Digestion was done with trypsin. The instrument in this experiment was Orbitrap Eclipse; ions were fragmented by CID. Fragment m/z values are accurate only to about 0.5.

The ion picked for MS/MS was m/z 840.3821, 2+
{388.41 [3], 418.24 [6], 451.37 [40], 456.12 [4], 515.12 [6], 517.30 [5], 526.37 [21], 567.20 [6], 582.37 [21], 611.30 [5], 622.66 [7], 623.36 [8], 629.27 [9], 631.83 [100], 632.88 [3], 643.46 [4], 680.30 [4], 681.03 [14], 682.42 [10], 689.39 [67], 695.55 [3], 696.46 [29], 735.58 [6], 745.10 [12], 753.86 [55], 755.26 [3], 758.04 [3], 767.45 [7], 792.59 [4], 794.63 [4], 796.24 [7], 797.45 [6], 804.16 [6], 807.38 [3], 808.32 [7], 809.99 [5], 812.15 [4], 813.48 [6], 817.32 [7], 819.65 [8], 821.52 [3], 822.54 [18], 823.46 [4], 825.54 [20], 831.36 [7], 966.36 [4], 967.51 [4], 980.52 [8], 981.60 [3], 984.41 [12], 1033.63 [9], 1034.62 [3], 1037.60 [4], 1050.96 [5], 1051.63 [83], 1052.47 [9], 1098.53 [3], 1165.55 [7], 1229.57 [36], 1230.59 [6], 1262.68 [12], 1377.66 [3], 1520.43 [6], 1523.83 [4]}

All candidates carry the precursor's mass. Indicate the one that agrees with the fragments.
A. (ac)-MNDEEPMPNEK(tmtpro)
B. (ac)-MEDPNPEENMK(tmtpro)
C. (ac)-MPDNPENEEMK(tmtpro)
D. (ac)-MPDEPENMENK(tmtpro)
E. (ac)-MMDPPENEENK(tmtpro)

Choice B, (ac)-MEDPNPEENMK(tmtpro). For the b and y ions, the match counts are 5 for A, 18 for B, 5 for C, 6 for D and 6 for E.

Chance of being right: 99%
Interpreted peaks:
ion	m/z
b(3)	418.24
y(1)	451.37
b(4)	515.12
y(6)^2	526.37
y(2)	582.37
b(5)-H2O	611.30
b(5)	629.27
y(8)^2	631.83
y(9)^2	689.39
y(3)	696.46
y(10)-H2O^2	745.10
y(10)^2	753.86
y(4)-H2O	807.38
y(4)	825.54
b(8)-H2O	966.36
b(8)-NH3	967.51
b(8)	984.41
y(6)-H2O	1033.63
y(6)	1051.63
y(6) M+1	1052.47
b(9)	1098.53
y(7)	1165.55
b(10)	1229.57
b(10) M+1	1230.59
y(8)	1262.68
y(9)	1377.66